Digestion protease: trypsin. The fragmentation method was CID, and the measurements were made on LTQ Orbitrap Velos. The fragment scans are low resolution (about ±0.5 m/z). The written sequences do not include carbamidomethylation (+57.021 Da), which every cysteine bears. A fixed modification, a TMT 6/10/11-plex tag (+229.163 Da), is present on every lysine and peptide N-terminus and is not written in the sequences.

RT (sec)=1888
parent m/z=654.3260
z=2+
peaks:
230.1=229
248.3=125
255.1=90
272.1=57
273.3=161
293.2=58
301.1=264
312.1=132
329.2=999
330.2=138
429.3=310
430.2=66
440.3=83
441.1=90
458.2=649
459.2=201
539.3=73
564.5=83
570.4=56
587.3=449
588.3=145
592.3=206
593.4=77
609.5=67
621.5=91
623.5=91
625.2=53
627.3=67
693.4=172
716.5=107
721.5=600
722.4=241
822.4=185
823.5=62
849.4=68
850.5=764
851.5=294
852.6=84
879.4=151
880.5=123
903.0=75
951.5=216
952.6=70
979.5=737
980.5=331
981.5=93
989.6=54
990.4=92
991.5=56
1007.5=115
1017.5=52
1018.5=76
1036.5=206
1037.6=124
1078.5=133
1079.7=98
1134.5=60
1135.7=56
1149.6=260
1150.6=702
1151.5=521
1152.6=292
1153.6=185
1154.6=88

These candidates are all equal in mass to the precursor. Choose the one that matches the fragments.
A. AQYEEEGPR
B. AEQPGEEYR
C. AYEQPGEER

Pick A, AQYEEEGPR. Matched b and y fragment ions: 16 for A, 3 for B and 5 for C.

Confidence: very strong
Explained peaks:
y2+: 272.1
y3+: 329.2
y4+: 458.2
y5+: 587.3
y7+: 879.4
y8+: 1007.5
b1+: 301.1
b2+: 429.3
b3+: 592.3
b4+: 721.5
b5+: 850.5
b6+: 979.5
b7+: 1036.5
y3-NH3+: 312.1
y5-NH3+: 570.4
y8-NH3+: 990.4
b7-H2O+: 1018.5
a1+: 273.3
a5+: 822.4
a6+: 951.5
y4-H2O+ or y7++: 440.3
b2+ 13C: 430.2
y4+ 13C: 459.2
y5+ 13C: 588.3
b3+ 13C: 593.4
b4+ 13C: 722.4
b5+ 13C: 851.5
b6+ 13C: 980.5
y8-NH3+ 13C: 991.5
b7+ 13C: 1037.6